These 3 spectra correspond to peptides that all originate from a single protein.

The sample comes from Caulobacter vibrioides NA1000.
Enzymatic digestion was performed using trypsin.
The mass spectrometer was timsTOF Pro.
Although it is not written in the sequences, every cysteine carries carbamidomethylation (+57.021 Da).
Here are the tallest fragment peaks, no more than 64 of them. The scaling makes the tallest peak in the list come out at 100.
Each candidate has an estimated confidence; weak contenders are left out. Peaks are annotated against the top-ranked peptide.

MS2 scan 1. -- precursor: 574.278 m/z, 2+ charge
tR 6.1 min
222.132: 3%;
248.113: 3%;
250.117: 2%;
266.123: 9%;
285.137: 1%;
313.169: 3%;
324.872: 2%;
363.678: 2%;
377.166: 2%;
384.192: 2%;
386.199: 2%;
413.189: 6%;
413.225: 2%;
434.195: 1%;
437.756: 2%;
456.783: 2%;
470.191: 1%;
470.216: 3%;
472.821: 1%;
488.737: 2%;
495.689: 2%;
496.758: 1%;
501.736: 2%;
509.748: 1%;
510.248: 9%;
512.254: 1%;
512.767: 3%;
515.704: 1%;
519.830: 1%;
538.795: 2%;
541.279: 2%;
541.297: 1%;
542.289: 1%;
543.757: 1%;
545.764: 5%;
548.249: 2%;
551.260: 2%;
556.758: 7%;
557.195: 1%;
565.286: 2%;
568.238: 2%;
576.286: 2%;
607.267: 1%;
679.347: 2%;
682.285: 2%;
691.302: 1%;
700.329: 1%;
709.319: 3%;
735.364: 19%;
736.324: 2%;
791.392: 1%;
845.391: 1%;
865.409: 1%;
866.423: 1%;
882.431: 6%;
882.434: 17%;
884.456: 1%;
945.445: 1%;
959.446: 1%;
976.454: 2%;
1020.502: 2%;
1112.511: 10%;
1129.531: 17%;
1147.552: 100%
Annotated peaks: [(248.11, "b3-H2O+"), (266.12, "b3+"), (413.19, "b4+"), (413.23, "y3+"), (470.22, "b5+"), (501.74, "y8-NH3++"), (510.25, "y8++"), (541.28, "y4+"), (545.76, "y9++"), (607.27, "b6+"), (735.36, "y6+"), (865.41, "y7-NH3+"), (882.43, "y7+"), (1147.55, "precursor+")]
Peptide candidates: {"GAHFGHQTHR": 0.99}

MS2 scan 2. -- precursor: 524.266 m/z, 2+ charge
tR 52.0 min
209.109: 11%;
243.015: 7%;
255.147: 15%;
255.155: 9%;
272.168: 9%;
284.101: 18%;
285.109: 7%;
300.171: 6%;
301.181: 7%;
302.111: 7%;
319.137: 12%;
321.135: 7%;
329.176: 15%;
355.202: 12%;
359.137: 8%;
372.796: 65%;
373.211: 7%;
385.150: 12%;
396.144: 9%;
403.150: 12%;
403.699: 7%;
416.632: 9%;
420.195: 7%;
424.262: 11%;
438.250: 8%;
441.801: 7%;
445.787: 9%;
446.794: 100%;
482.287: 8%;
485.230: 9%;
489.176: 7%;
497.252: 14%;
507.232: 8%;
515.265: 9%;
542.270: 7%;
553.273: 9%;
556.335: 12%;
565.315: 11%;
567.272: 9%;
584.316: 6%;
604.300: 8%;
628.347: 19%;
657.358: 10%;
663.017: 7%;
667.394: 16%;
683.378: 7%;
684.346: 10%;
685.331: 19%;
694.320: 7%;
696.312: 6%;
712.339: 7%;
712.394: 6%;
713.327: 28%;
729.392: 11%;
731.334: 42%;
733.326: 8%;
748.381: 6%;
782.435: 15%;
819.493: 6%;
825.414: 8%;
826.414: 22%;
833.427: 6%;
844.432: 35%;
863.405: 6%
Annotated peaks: [(300.17, "b2+"), (302.11, "y2-NH3+"), (319.14, "y2+"), (373.21, "int(GTLT)"), (420.20, "y3+"), (497.25, "b5-H2O+"), (515.27, "b5+"), (628.35, "b6+"), (729.39, "b7+"), (731.33, "y7-NH3+"), (825.41, "b8-H2O+"), (826.41, "b8-NH3+"), (844.43, "y8-NH3+")]
Peptide candidates: {"WLGGTLTNW": 0.95}

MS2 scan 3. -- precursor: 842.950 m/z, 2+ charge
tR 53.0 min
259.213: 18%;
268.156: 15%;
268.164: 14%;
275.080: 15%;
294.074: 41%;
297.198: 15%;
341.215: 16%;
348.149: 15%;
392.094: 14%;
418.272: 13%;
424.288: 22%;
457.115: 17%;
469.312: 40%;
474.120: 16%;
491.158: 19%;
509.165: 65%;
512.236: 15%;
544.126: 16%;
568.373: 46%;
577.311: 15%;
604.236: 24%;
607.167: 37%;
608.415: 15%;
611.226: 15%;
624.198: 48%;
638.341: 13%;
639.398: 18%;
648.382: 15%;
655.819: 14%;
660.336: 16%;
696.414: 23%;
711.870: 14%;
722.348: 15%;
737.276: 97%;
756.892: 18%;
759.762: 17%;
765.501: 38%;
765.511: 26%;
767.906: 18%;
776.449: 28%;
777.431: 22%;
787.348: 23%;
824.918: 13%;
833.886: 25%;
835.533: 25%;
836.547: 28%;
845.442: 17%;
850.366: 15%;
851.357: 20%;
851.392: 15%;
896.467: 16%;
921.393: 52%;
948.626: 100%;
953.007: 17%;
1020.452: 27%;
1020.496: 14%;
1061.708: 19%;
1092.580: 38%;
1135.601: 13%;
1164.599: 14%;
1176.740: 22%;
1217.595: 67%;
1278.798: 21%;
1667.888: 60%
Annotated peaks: [(275.08, "int(NC)"), (294.07, "y2+"), (341.22, "int(LNI)"), (418.27, "b8++"), (469.31, "b4+"), (491.16, "y4-H2O+"), (509.17, "y4+"), (607.17, "y5-NH3+"), (624.20, "y5+"), (639.40, "b12++"), (696.41, "b13++"), (737.28, "y6+"), (767.91, "b14-NH3++"), (835.53, "b8+"), (850.37, "y7+"), (921.39, "y8+"), (948.63, "b9+"), (1020.45, "y9+"), (1061.71, "b10+"), (1176.74, "b11+")]
Peptide candidates: {"KLNIPVVAILDTNCD": 0.99}

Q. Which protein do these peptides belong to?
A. Small ribosomal subunit protein uS2 (rpsB, B8GWS3).

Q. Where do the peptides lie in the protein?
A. GAHFGHQTHR (15-24), WLGGTLTNW (98-106), KLNIPVVAILDTNCD (179-193).

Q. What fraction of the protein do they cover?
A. covered=34; length=268 residues; coverage=13%